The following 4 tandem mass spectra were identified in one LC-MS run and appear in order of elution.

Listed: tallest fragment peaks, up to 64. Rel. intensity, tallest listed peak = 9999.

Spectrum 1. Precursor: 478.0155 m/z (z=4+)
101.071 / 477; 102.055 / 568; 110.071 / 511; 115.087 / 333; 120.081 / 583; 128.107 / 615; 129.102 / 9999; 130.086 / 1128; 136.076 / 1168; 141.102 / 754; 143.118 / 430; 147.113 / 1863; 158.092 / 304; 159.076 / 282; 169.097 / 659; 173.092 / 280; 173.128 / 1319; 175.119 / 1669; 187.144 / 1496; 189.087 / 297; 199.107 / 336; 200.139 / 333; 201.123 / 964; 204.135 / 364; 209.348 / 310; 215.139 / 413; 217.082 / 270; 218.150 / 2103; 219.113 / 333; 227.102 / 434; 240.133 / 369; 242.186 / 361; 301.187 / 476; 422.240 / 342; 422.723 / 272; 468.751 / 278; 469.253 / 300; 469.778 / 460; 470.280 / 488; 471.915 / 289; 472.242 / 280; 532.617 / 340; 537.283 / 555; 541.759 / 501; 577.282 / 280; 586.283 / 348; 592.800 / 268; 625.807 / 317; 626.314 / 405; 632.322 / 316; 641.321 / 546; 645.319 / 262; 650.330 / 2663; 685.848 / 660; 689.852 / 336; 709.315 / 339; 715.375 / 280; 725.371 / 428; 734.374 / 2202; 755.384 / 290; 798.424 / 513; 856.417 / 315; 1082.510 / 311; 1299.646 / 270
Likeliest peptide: VTIKPAPETEKRPQ(+0.98)DAK
Confidence in the match: 0.95
Mass error: +0.7 ppm
Fragment ions:
101.071 / 477 (n/a); 102.055 / 568 (Imm-E); 110.071 / 511 (n/a); 115.087 / 333 (n/a); 120.081 / 583 (n/a); 128.107 / 615 (n/a); 129.102 / 9999 (y1-H2O); 130.086 / 1128 (y1-NH3); 136.076 / 1168 (n/a); 141.102 / 754 (n/a); 143.118 / 430 (n/a); 147.113 / 1863 (y1); 158.092 / 304 (n/a); 159.076 / 282 (n/a); 169.097 / 659 (n/a); 173.092 / 280 (n/a); 173.128 / 1319 (a2); 175.119 / 1669 (n/a); 187.144 / 1496 (n/a); 189.087 / 297 (n/a); 199.107 / 336 (n/a); 200.139 / 333 (y2-H2O); 201.123 / 964 (b2); 204.135 / 364 (n/a); 209.348 / 310 (n/a); 215.139 / 413 (n/a); 217.082 / 270 (n/a); 218.150 / 2103 (y2); 219.113 / 333 (n/a); 227.102 / 434 (n/a); 240.133 / 369 (n/a); 242.186 / 361 (n/a); 301.187 / 476 (n/a); 422.240 / 342 (y7^2+); 422.723 / 272 (n/a); 468.751 / 278 (n/a); 469.253 / 300 (n/a); 469.778 / 460 (n/a); 470.280 / 488 (n/a); 471.915 / 289 (n/a); 472.242 / 280 (n/a); 532.617 / 340 (y14^3+); 537.283 / 555 (y9^2+); 541.759 / 501 (n/a); 577.282 / 280 (n/a); 586.283 / 348 (n/a); 592.800 / 268 (y10-H2O^2+); 625.807 / 317 (n/a); 626.314 / 405 (n/a); 632.322 / 316 (n/a); 641.321 / 546 (y11-H2O^2+); 645.319 / 262 (n/a); 650.330 / 2663 (y11^2+); 685.848 / 660 (y12^2+); 689.852 / 336 (n/a); 709.315 / 339 (n/a); 715.375 / 280 (y6); 725.371 / 428 (y13-H2O^2+); 734.374 / 2202 (y13^2+); 755.384 / 290 (n/a); 798.424 / 513 (y14^2+); 856.417 / 315 (n/a); 1082.510 / 311 (n/a); 1299.646 / 270 (y11)

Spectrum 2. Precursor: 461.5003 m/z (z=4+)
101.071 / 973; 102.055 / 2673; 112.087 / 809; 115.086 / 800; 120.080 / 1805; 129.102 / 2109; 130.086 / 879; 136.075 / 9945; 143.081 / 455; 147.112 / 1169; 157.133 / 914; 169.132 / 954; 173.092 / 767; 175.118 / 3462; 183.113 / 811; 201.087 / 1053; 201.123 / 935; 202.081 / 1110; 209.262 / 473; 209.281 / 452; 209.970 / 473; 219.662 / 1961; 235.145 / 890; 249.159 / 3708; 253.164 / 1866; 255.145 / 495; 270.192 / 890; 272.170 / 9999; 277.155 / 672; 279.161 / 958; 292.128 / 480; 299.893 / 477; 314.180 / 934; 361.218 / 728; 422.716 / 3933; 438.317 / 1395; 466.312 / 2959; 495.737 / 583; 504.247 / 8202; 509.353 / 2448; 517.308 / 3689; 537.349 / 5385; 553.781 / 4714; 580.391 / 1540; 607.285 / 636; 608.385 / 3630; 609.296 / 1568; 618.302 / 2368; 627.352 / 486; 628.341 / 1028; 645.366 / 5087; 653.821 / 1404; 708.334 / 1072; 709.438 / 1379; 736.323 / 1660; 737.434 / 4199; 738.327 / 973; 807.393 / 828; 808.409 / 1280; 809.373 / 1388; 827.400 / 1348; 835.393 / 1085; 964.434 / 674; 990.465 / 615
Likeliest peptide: LRPVAAEVYGTERQ(+0.98)PR
Confidence in the match: 0.98
Mass error: -1.5 ppm
Fragment ions:
101.071 / 973 (n/a); 102.055 / 2673 (Imm-E); 112.087 / 809 (Imm-R-NH3); 115.086 / 800 (int AA-CO); 120.080 / 1805 (n/a); 129.102 / 2109 (n/a); 130.086 / 879 (n/a); 136.075 / 9945 (Imm-Y); 143.081 / 455 (int AA); 147.112 / 1169 (n/a); 157.133 / 914 (n/a); 169.132 / 954 (n/a); 173.092 / 767 (int AE-CO); 175.118 / 3462 (y1); 183.113 / 811 (n/a); 201.087 / 1053 (int AE); 201.123 / 935 (n/a); 202.081 / 1110 (n/a); 209.262 / 473 (n/a); 209.281 / 452 (n/a); 209.970 / 473 (n/a); 219.662 / 1961 (n/a); 235.145 / 890 (n/a); 249.159 / 3708 (n/a); 253.164 / 1866 (b2-NH3); 255.145 / 495 (y2-NH3); 270.192 / 890 (b2); 272.170 / 9999 (y2); 277.155 / 672 (n/a); 279.161 / 958 (y4^2+); 292.128 / 480 (n/a); 299.893 / 477 (n/a); 314.180 / 934 (n/a); 361.218 / 728 (n/a); 422.716 / 3933 (y7^2+); 438.317 / 1395 (a4); 466.312 / 2959 (b4); 495.737 / 583 (y8-NH3^2+); 504.247 / 8202 (y8^2+); 509.353 / 2448 (a5); 517.308 / 3689 (n/a); 537.349 / 5385 (b5); 553.781 / 4714 (y9^2+); 580.391 / 1540 (a6); 607.285 / 636 (n/a); 608.385 / 3630 (b6); 609.296 / 1568 (y10-H2O^2+); 618.302 / 2368 (y10^2+); 627.352 / 486 (n/a); 628.341 / 1028 (n/a); 645.366 / 5087 (n/a); 653.821 / 1404 (y11^2+); 708.334 / 1072 (n/a); 709.438 / 1379 (a7); 736.323 / 1660 (n/a); 737.434 / 4199 (b7); 738.327 / 973 (n/a); 807.393 / 828 (n/a); 808.409 / 1280 (n/a); 809.373 / 1388 (n/a); 827.400 / 1348 (y7-NH3); 835.393 / 1085 (n/a); 964.434 / 674 (n/a); 990.465 / 615 (y8-NH3)

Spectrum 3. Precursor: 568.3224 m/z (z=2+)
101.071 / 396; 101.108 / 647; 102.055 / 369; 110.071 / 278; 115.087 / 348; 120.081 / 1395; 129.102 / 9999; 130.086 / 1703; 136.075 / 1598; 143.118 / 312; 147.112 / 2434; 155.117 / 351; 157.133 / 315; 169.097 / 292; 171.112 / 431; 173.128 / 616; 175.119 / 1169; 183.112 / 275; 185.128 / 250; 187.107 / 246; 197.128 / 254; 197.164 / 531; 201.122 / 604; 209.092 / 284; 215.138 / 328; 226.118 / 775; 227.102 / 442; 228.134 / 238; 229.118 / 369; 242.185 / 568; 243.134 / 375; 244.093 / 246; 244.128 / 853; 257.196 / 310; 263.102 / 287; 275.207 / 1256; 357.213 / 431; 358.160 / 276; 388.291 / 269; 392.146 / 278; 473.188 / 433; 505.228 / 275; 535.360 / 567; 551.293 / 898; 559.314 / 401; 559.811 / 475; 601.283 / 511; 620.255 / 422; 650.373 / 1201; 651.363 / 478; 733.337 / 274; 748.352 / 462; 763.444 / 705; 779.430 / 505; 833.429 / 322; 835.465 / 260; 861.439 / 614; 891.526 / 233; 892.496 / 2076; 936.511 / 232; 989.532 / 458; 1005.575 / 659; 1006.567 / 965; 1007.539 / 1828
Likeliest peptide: KDLQ(+0.98)N(+0.98)FLKK
Confidence in the match: 0.99
Mass error: +1.6 ppm
Fragment ions:
101.071 / 396 (n/a); 101.108 / 647 (a1); 102.055 / 369 (n/a); 110.071 / 278 (n/a); 115.087 / 348 (n/a); 120.081 / 1395 (Imm-F); 129.102 / 9999 (y1-H2O); 130.086 / 1703 (y1-NH3); 136.075 / 1598 (n/a); 143.118 / 312 (n/a); 147.112 / 2434 (y1); 155.117 / 351 (n/a); 157.133 / 315 (n/a); 169.097 / 292 (n/a); 171.112 / 431 (n/a); 173.128 / 616 (n/a); 175.119 / 1169 (n/a); 183.112 / 275 (n/a); 185.128 / 250 (n/a); 187.107 / 246 (n/a); 197.128 / 254 (n/a); 197.164 / 531 (n/a); 201.122 / 604 (n/a); 209.092 / 284 (n/a); 215.138 / 328 (n/a); 226.118 / 775 (b2-H2O); 227.102 / 442 (b2-NH3); 228.134 / 238 (n/a); 229.118 / 369 (n/a); 242.185 / 568 (n/a); 243.134 / 375 (n/a); 244.093 / 246 (n/a); 244.128 / 853 (b2); 257.196 / 310 (y2-H2O); 263.102 / 287 (n/a); 275.207 / 1256 (y2); 357.213 / 431 (b3); 358.160 / 276 (int DLQ(+0.98)); 388.291 / 269 (y3); 392.146 / 278 (int Q(+0.98)N(+0.98)F); 473.188 / 433 (int DLQ(+0.98)N(+0.98)); 505.228 / 275 (int LQ(+0.98)N(+0.98)F); 535.360 / 567 (y4); 551.293 / 898 (n/a); 559.314 / 401 (precursor-H2O^2+); 559.811 / 475 (precursor-NH3^2+); 601.283 / 511 (b5); 620.255 / 422 (n/a); 650.373 / 1201 (n/a); 651.363 / 478 (n/a); 733.337 / 274 (n/a); 748.352 / 462 (b6); 763.444 / 705 (n/a); 779.430 / 505 (y6); 833.429 / 322 (n/a); 835.465 / 260 (n/a); 861.439 / 614 (b7); 891.526 / 233 (n/a); 892.496 / 2076 (n/a); 936.511 / 232 (n/a); 989.532 / 458 (b8); 1005.575 / 659 (n/a); 1006.567 / 965 (n/a); 1007.539 / 1828 (y8)

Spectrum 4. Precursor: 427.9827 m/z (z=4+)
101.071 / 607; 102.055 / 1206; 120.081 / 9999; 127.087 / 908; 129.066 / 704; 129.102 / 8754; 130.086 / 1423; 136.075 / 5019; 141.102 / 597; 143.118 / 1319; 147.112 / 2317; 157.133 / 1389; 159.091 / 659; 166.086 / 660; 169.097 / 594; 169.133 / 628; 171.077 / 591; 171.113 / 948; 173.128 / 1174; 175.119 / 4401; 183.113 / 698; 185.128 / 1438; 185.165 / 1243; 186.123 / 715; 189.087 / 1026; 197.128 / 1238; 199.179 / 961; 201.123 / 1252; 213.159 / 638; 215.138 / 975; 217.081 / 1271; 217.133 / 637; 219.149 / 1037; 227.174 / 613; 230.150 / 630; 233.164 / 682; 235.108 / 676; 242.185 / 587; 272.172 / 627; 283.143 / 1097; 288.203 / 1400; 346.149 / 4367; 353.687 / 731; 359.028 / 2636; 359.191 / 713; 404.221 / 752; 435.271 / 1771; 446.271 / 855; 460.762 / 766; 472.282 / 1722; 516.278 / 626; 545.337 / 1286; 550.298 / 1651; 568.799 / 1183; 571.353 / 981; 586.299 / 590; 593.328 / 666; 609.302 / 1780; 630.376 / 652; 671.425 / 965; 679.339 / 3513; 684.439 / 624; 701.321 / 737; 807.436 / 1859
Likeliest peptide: TKELTSELKEN(+0.98)FIR
Confidence in the match: 0.99
Mass error: -1.5 ppm
Fragment ions:
101.071 / 607 (n/a); 102.055 / 1206 (Imm-E); 120.081 / 9999 (Imm-F); 127.087 / 908 (n/a); 129.066 / 704 (n/a); 129.102 / 8754 (n/a); 130.086 / 1423 (n/a); 136.075 / 5019 (n/a); 141.102 / 597 (n/a); 143.118 / 1319 (n/a); 147.112 / 2317 (n/a); 157.133 / 1389 (n/a); 159.091 / 659 (n/a); 166.086 / 660 (n/a); 169.097 / 594 (n/a); 169.133 / 628 (n/a); 171.077 / 591 (n/a); 171.113 / 948 (n/a); 173.128 / 1174 (n/a); 175.119 / 4401 (y1); 183.113 / 698 (n/a); 185.128 / 1438 (n/a); 185.165 / 1243 (n/a); 186.123 / 715 (n/a); 189.087 / 1026 (n/a); 197.128 / 1238 (n/a); 199.179 / 961 (n/a); 201.123 / 1252 (n/a); 213.159 / 638 (n/a); 215.138 / 975 (n/a); 217.081 / 1271 (n/a); 217.133 / 637 (n/a); 219.149 / 1037 (n/a); 227.174 / 613 (n/a); 230.150 / 630 (b2); 233.164 / 682 (n/a); 235.108 / 676 (n/a); 242.185 / 587 (n/a); 272.172 / 627 (n/a); 283.143 / 1097 (n/a); 288.203 / 1400 (y2); 346.149 / 4367 (n/a); 353.687 / 731 (n/a); 359.028 / 2636 (n/a); 359.191 / 713 (b3); 404.221 / 752 (y6^2+); 435.271 / 1771 (y3); 446.271 / 855 (n/a); 460.762 / 766 (y7^2+); 472.282 / 1722 (n/a); 516.278 / 626 (y8-H2O^2+); 545.337 / 1286 (n/a); 550.298 / 1651 (y4); 568.799 / 1183 (y9^2+); 571.353 / 981 (n/a); 586.299 / 590 (n/a); 593.328 / 666 (n/a); 609.302 / 1780 (n/a); 630.376 / 652 (n/a); 671.425 / 965 (n/a); 679.339 / 3513 (y5); 684.439 / 624 (n/a); 701.321 / 737 (n/a); 807.436 / 1859 (y6)

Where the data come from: Species: Homo sapiens. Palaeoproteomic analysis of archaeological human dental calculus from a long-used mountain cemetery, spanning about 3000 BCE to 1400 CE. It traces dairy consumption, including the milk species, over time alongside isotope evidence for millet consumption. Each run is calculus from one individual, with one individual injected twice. Sample details: material: dental calculus; extract: EDTA demineralization, FASP tryptic digest. The digesting enzyme was trypsin. The data come from Q Exactive HF.